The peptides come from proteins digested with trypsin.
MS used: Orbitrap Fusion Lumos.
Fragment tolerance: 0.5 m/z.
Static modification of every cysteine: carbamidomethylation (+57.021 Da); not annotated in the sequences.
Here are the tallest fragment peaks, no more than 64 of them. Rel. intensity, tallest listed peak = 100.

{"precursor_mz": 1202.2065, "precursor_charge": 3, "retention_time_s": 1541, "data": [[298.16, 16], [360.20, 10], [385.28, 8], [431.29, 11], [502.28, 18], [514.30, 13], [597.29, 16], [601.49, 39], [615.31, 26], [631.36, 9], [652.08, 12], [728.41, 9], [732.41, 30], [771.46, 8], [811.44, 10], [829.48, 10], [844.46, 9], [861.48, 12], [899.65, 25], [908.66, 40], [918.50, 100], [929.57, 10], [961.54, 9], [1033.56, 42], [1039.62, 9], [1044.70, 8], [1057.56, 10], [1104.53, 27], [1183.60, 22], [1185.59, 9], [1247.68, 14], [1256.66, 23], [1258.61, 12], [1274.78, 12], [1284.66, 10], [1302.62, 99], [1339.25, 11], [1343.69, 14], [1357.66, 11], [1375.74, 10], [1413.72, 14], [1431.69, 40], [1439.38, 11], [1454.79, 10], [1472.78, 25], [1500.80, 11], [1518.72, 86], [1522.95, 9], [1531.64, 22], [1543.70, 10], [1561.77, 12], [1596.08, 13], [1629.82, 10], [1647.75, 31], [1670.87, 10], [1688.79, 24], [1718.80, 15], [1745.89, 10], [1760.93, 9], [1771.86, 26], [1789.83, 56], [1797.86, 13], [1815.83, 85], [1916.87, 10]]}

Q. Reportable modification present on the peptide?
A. No modification to report.

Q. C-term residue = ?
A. Arginine, i.e. R.

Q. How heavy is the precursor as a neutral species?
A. Evaluating 3 × (m/z − 1.00728) gives 3603.598 Da.

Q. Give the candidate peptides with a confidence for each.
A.
1) LDGEGAGGATVEKASESETPAESETPADGETEAAGQR, probability 0.99

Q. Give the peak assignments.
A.
m/z 360.20: y3
m/z 431.29: y4
m/z 502.28: y5
m/z 631.36: y6
m/z 732.41: y7
m/z 861.48: y8
m/z 918.50: y9
m/z 1033.56: y10
m/z 1104.53: y11
m/z 601.49: y12^2
m/z 1302.62: y13
m/z 652.08: y13^2
m/z 1431.69: y14
m/z 1518.72: y15
m/z 1647.75: y16
m/z 1718.80: y17
m/z 1815.83: y18
m/z 908.66: y18^2
m/z 1916.87: y19
m/z 1274.78: y25^2
m/z 1339.25: y26^2
m/z 1439.38: y28^2
m/z 1531.64: y31^2
m/z 1596.08: y33^2
m/z 728.41: b9
m/z 829.48: b10
m/z 1057.56: b12
m/z 1185.59: b13
m/z 1256.66: b14
m/z 1343.69: b15
m/z 1472.78: b16
m/z 1789.83: b19
m/z 1183.60: y12-18
m/z 1284.66: y13-18
m/z 1413.72: y14-18
m/z 1500.80: y15-18
m/z 1629.82: y16-18
m/z 1797.86: y18-18
m/z 899.65: y18-18^2
m/z 1522.95: y31-18^2
m/z 811.44: b10-18
m/z 1454.79: b16-18
m/z 1771.86: b19-18
m/z 1688.79: b18 or y35^2